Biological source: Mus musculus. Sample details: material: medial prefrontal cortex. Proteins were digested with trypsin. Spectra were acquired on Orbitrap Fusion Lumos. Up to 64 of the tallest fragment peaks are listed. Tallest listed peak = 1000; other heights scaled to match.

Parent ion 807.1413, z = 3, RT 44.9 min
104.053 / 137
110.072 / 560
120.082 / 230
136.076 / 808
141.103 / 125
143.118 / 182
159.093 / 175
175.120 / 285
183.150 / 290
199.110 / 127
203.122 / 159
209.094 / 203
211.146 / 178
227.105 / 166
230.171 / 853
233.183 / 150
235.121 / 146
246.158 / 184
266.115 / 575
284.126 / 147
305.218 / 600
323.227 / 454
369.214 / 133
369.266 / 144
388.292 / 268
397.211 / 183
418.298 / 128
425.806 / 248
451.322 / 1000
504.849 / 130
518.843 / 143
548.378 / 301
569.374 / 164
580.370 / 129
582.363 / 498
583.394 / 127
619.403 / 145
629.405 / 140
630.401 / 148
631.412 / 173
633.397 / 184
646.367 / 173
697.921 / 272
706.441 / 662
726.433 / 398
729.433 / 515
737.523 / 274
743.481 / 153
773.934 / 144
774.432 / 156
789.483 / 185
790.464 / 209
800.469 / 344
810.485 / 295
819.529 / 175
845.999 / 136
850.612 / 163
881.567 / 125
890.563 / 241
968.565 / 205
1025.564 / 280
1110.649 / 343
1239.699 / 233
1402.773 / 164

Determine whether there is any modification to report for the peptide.
Yes, report a TMTpro tag on the N-terminus, a TMTpro tag on K1 and a TMTpro tag on K13.

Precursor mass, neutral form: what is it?
2418.402 Da. Working: subtract the proton mass 1.00728 from the m/z, then multiply by 3.

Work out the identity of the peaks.
104.053 (M immonium); 120.082 (F immonium); 159.093 (W immonium); 266.115 (int(EGP-18)); 284.126 (int(EGP)); 305.218 (tag ion); 369.266 (b1^2); 425.806 (b2^2); 451.322 (y1); 518.843 (b3^2); 569.374 (b4^2); 582.363 (y2); 633.397 (b5^2); 697.921 (b6^2); 726.433 (b7^2); 729.433 (y3); 737.523 (b1); 800.469 (y4); 810.485 (b9^2); 845.999 (b10^2); 850.612 (b2); 968.565 (y6); 1025.564 (y7)

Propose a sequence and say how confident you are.
(tmtpro)-K(tmtpro)LWTQEGPAAFMK(tmtpro) [almost certain]